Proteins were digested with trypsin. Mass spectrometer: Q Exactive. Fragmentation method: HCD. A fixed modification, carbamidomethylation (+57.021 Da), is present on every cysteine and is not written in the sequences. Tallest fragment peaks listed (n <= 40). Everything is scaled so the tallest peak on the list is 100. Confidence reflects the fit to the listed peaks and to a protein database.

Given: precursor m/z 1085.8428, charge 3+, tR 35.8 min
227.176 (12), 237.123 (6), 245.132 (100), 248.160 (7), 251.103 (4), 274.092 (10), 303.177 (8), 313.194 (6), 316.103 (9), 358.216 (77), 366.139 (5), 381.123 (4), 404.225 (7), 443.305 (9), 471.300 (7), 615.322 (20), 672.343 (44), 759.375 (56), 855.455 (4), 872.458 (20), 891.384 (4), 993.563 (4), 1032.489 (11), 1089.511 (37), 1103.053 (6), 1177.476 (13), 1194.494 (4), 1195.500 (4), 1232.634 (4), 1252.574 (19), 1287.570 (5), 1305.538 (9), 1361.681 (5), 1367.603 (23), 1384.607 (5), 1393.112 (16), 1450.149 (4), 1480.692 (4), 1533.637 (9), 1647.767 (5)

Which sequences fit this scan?
MLLIPDRETYENGDQIDYGCLSGPNTGAR (confidence 99%)

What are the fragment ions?
m/z 303.18: y(3)
m/z 404.23: y(4)
m/z 615.32: y(6)
m/z 672.34: y(7)
m/z 759.38: y(8)
m/z 872.46: y(9)
m/z 1032.49: y(10)
m/z 1089.51: y(11)
m/z 1252.57: y(12)
m/z 1367.60: y(13)
m/z 1480.69: y(14)
m/z 1393.11: y(25)++
m/z 245.13: b(2)
m/z 358.22: b(3)
m/z 471.30: b(4)
m/z 1232.63: b(10)
m/z 1361.68: b(11)
m/z 1647.77: b(14)
m/z 1384.61: y(25)-NH3++
m/z 443.31: a(4)
m/z 227.18: int. LL
m/z 381.12: int. YGC

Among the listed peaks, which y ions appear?
y3, y4, y6, y7, y8, y9, y10, y11, y12, y13, y14 and y25.

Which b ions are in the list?
b2, b3, b4, b10, b11 and b14.

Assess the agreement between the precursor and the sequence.
Compared with the calculated m/z (1085.8397), the error amounts to +2.9 ppm.